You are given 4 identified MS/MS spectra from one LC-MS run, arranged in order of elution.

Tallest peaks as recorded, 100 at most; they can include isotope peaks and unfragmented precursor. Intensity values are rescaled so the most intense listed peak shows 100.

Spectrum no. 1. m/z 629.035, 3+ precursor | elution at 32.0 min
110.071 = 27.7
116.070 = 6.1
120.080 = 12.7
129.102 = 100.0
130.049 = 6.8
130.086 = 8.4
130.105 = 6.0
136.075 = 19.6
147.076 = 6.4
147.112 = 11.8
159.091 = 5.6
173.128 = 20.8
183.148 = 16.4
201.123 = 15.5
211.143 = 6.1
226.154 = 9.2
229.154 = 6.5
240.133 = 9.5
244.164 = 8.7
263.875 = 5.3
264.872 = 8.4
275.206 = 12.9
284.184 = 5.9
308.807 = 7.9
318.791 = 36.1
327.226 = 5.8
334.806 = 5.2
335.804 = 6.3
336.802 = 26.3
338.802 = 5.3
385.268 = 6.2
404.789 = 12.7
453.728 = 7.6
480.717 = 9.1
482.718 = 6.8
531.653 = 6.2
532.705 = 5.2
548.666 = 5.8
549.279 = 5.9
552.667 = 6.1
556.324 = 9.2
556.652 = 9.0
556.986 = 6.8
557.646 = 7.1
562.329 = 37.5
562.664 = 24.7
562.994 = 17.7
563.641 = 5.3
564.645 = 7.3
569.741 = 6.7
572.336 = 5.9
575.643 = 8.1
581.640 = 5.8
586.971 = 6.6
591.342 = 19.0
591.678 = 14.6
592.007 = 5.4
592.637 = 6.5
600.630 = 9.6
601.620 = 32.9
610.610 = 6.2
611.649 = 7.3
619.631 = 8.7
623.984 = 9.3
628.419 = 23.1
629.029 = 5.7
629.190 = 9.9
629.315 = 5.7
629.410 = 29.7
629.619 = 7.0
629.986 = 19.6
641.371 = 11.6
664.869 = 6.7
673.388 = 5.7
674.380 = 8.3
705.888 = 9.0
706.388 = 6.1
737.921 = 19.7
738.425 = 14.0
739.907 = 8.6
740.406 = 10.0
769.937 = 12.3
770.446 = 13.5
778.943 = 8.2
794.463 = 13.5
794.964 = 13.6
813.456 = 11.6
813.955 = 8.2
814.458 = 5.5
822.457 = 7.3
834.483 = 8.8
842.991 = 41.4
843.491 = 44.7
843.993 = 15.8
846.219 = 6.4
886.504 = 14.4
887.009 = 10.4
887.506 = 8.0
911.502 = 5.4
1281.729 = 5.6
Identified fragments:
ion	m/z
y1 +K	147.112
y2 +K	275.206
y12^2	737.921
y13^2 +I	794.463
y14^2 +P	842.991
y14^3	562.329
y15^2 +S	886.504
y15^3	591.342
b2 +IS	201.123
y1-H2O	129.102
y1-NH3	130.086
y11-H2O^2	664.869
y14-NH3^2	834.483
a2	173.128
y1-H2O isotope	130.105
y14^3 isotope	562.664
y14^3 2nd isotope	562.994
y15^3 isotope	591.678
y15^3 2nd isotope	592.007
y12^2 isotope	738.425
y13^2 isotope	794.964
y14^2 isotope	843.491
y14^2 2nd isotope	843.993
y15^2 isotope	887.009
y15^2 2nd isotope	887.506
Potential peptides: {"ISPIKCREALKLEEKK": "99%"}

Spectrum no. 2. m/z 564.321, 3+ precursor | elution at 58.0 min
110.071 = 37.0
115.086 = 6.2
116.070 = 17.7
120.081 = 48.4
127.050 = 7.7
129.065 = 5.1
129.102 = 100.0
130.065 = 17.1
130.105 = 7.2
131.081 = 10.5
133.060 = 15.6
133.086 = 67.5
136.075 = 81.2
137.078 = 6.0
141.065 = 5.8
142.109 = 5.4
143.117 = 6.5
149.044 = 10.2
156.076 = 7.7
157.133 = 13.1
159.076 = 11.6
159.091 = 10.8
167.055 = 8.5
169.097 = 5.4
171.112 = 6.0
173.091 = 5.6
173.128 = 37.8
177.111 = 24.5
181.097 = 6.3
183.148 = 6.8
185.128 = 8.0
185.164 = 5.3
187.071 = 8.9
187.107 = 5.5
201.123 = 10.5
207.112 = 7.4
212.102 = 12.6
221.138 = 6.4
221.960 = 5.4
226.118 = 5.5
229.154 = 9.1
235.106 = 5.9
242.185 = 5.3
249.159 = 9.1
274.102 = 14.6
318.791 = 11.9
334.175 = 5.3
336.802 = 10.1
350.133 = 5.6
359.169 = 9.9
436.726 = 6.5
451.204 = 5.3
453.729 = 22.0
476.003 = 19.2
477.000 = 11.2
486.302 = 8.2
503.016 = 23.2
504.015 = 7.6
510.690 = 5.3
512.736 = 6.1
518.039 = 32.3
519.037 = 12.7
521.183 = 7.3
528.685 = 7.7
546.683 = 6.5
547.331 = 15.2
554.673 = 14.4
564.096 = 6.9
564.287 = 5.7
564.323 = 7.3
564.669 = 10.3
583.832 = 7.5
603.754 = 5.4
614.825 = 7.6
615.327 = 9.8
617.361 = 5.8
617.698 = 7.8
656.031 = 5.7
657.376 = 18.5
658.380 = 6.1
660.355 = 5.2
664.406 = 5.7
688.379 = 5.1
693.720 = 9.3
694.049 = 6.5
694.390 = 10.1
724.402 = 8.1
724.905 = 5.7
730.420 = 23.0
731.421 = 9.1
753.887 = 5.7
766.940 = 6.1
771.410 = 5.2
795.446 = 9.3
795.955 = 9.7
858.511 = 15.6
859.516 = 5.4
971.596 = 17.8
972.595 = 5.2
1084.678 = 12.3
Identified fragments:
ion	m/z
y1 +N	133.060
y6	730.420
y7 +K	858.511
y8 +L	971.596
y8^2	486.302
y9 +I	1084.678
y13^2	766.940
y14^2 +G	795.446
b2 +TG	159.076
b3 +D	274.102
b2-H2O	141.065
a2	131.081
imm(Y)	136.075
imm(Y) isotope	137.078
y6 isotope	731.421
y14^2 isotope	795.955
y7 isotope	859.516
y8 isotope	972.595
Potential peptides: {"TGDAYVILKTVQLRN": "99%"}

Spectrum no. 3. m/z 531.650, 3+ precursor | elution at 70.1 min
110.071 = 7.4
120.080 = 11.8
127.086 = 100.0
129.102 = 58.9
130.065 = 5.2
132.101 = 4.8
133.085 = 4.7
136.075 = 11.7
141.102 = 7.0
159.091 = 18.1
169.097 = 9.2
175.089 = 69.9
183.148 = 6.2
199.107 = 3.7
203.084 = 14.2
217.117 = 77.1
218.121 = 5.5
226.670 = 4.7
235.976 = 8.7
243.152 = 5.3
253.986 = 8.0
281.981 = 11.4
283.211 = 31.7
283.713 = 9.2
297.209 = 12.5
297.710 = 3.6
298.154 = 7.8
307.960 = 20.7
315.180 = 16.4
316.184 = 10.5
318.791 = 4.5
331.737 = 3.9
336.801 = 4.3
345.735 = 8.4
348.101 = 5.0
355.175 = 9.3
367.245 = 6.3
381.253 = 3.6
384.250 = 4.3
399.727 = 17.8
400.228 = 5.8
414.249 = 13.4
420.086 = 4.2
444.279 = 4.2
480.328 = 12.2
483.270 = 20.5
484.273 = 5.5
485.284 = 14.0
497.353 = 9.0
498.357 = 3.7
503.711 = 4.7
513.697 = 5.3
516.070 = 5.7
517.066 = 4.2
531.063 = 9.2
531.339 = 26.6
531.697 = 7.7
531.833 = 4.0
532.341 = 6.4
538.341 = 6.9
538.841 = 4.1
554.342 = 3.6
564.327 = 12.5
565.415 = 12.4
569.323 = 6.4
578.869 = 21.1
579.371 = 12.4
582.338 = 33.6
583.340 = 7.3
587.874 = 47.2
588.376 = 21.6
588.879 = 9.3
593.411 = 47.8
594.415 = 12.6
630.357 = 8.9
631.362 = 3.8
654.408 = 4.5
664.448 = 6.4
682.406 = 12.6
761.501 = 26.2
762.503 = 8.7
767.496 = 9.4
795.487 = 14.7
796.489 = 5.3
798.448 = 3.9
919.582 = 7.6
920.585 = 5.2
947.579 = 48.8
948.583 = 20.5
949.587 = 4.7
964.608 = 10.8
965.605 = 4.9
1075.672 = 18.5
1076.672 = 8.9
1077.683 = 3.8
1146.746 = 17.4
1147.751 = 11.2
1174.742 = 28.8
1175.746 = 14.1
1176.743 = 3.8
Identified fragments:
ion	m/z
y2 +PT	217.117
y4 +KV	444.279
y5 +W	630.357
y7 +PA	798.448
y7^2	399.727
b2 +AM	203.084
b5 +PLR	569.323
b6 +L	682.406
b7 +L	795.487
y2-H2O	199.107
a2	175.089
a6	654.408
a7	767.496
int PAW	355.175
int PLR	367.245
int WKV	414.249
int PLRL	480.328
int PAWK	483.270
int AWKV	485.284
int PAWKV	582.338
int PLRLL	593.411
imm(W)	159.091
y2 isotope	218.121
y7^2 isotope	400.228
int PAWK isotope	484.273
int PAWKV isotope	583.340
int PLRLL isotope	594.415
y5 isotope	631.362
b7 isotope	796.489
Potential peptides: {"AMPLRLLPAWKVPT": "99%"}

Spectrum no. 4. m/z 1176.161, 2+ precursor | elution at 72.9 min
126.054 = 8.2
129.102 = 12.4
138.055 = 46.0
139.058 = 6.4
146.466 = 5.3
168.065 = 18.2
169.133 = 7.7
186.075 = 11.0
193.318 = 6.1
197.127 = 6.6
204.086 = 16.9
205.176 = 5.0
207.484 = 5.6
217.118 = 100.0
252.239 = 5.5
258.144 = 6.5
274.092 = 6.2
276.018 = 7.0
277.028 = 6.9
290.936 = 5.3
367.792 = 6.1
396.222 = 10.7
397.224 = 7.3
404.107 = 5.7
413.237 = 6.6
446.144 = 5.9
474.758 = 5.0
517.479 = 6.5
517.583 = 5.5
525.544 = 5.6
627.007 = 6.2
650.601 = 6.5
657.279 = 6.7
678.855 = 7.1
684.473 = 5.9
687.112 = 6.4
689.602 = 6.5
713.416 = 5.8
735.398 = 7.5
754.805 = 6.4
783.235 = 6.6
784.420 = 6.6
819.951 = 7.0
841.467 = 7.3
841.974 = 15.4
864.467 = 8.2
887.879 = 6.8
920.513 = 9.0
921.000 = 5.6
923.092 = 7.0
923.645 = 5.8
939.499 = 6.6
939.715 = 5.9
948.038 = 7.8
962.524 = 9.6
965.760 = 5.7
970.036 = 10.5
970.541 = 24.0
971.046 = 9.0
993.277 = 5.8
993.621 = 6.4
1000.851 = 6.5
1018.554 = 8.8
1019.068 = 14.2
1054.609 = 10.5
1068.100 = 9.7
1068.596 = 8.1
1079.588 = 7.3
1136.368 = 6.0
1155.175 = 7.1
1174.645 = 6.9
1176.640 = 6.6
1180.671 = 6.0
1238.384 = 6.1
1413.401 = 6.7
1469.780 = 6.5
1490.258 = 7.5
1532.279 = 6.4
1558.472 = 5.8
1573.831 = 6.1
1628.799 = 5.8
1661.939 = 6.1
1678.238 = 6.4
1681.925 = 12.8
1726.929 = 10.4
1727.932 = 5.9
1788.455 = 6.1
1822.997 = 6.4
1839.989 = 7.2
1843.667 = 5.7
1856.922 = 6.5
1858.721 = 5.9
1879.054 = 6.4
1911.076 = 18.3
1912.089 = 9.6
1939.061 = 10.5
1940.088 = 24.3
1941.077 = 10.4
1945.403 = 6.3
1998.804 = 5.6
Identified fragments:
ion	m/z
y2 +PT	217.118
y4 +PV	413.237
y16	1940.088
y16^2	970.541
b2 +KE	258.144
b14	1726.929
b15 +L	1839.989
b15^2	920.513
b16 +V	1939.061
b16^2	970.036
b17^2 +P	1018.554
b18^2 +V	1068.100
y13-H2O^2	784.420
y14-NH3	1681.925
y14-NH3^2	841.467
b15-NH3	1822.997
a16	1911.076
int PGLQ	396.222
y16^2 isotope	971.046
b18^2 isotope	1068.596
b14 isotope	1727.932
a16 isotope	1912.089
y16 isotope	1941.077
Potential peptides: {"KEPGLQIWRVEKFDLVPVPT": "90%"}

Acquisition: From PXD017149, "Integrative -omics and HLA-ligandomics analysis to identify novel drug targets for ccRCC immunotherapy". The material is from Homo sapiens. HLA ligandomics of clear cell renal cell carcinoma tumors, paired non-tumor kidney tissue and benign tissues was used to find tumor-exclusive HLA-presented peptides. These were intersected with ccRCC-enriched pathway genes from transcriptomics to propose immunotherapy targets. The sample: material: tumor tissue; clinical group: clear cell renal cell carcinoma; extract: HLA class II peptides (Tü39 and L243 immunoprecipitation). The spectra come from peptides that were not subjected to protease digestion. Fragment spectra were generated by HCD and measured on LTQ Orbitrap.